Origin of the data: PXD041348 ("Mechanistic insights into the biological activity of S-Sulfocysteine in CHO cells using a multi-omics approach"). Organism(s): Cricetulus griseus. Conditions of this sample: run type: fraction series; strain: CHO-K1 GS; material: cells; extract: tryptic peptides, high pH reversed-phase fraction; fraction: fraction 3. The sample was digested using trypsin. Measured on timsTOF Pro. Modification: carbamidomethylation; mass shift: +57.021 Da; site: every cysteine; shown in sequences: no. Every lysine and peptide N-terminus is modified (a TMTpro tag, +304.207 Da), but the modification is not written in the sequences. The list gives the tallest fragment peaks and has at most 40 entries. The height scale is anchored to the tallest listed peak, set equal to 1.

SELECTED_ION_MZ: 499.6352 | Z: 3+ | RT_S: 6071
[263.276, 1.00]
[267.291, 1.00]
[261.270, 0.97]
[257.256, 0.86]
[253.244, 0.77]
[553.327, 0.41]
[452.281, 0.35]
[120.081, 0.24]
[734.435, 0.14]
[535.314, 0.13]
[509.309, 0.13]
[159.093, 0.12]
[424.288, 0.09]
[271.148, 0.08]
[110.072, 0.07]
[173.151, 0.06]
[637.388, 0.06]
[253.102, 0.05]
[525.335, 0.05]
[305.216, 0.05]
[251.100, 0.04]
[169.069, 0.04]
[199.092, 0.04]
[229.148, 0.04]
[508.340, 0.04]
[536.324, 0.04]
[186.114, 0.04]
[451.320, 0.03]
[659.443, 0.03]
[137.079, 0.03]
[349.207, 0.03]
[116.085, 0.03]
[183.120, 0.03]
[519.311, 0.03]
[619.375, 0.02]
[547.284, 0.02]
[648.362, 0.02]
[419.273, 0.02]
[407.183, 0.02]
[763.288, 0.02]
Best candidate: FTPLPEGK
Confidence: 99%
Other contenders: none
PTMs: only the fixed ones
Elemental formula: C58[13C]14H115N11[15N]4O18
Calculated monoisotopic mass: 1495.8896 Da
Precursor mass error: -3.9 ppm
Share of listed intensity explained: 22%
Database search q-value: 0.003
Neutral mass: 1495.884 Da
Stretches of unproven order: P3-L4
Peak annotations: imm F = 120.081, tag ion = 305.216, a1 = 424.288, y1 = 451.320, b1 = 452.281, y2 = 508.340, a2 = 525.335, b2-18 = 535.314, b2 = 553.327, y3-18 = 619.375, y3 = 637.388, y4 = 734.435